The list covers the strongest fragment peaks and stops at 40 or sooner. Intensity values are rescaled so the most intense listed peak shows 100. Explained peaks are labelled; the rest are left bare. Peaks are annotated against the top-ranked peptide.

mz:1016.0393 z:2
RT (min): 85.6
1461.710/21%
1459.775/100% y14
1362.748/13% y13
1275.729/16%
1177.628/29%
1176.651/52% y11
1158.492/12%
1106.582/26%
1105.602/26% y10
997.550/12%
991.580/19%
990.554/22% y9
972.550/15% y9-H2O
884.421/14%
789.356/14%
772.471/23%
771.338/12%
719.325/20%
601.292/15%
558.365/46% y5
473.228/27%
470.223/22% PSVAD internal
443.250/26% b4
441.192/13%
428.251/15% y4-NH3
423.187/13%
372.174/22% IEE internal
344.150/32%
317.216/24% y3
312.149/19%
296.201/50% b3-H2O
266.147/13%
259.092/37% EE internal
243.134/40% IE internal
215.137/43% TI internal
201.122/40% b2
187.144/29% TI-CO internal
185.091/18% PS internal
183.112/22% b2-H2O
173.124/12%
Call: VTIEEPSVADSMTILQGLK - almost certain
Theoretical neutral mass: 2030.0606 Da
Share of listed intensity explained: 64%
Cleavages seen: 9 of 18
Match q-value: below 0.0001
Source protein: ATP-dependent Clp protease, ATP-binding subunit (SP_2194, A0A0H2USJ7)
Position in protein: 364-382
Taxon: Streptococcus pneumoniae
Measured neutral mass: 2030.064 Da

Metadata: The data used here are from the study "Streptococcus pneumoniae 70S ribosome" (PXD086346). The sample material stems from Streptococcus pneumoniae TIGR4. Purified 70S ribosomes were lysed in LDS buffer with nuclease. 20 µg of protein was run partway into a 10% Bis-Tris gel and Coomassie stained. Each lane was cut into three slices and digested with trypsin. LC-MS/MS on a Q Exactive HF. Digestion protease: trypsin. Spectrometer: Q Exactive HF.